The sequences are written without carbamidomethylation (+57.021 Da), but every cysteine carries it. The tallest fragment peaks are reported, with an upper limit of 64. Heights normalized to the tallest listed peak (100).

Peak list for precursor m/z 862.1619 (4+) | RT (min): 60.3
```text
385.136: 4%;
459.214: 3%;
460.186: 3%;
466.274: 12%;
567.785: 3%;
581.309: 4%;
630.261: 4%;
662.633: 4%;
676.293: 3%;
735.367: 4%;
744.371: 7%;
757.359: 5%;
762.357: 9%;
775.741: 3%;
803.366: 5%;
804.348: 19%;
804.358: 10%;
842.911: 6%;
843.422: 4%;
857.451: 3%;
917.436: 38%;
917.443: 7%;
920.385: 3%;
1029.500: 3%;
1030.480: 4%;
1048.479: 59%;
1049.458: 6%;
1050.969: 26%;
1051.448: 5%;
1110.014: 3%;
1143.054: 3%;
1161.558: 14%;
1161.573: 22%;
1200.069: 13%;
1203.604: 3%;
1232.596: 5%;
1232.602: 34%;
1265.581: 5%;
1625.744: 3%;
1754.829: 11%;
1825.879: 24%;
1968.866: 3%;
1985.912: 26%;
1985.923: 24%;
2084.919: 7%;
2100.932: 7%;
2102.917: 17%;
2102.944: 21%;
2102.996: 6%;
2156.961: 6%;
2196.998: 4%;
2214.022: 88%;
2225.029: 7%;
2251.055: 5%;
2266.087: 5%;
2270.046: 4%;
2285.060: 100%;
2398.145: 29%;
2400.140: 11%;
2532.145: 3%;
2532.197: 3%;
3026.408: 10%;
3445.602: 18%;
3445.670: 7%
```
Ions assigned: y3 = 466.274 | y4 = 581.309 | y5 = 744.371 | y6 = 857.451 | y8 = 1029.500 | y14 = 1754.829 | y15 = 1825.879 | y16 = 1985.912 | y16^3 = 662.633 | y17 = 2100.932 | y17^2 = 1050.969 | y18 = 2214.022 | y19 = 2285.060 | y19^3 = 762.357 | y20 = 2398.145 | y26 = 3026.408 | b8 = 804.348 | b9 = 917.436 | b10 = 1048.479 | b11 = 1161.558 | b12 = 1232.596 | b23 = 2532.145 | y16-NH3 = 1968.866 | y18-NH3 = 2196.998 | b10-H2O = 1030.480 | b22-H2O^2 = 1200.069 | prec = 3445.602 | internal-PGDD = 385.136 | internal-ALDC = 460.186
Plausible peptides:
1. AGYKPGDDIMIALDCAASEFYKDGIYDYRK | high, 99%
PTMs: only the fixed ones; Elemental formula: C154H229N37O49S2; Theoretical neutral mass: 3444.6006 Da; Precursor mass error: +5.2 ppm; Explained intensity: 67%; Bonds covered: 16 of 29; Taxon: Chryseobacterium nematophagum; Observed mass: 3444.618 Da

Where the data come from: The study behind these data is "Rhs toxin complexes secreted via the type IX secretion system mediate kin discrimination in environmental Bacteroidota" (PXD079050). The biological source of the sample is Chryseobacterium nematophagum. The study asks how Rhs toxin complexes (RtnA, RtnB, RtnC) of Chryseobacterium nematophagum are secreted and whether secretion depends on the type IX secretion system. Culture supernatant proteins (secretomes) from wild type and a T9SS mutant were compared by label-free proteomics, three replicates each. Experimental condition: material: culture supernatant (secreted proteins); genotype: wild type; time: overnight culture; extract: TCA precipitation. Digestion of the proteins employed trypsin. Acquisition instrument: timsTOF HT.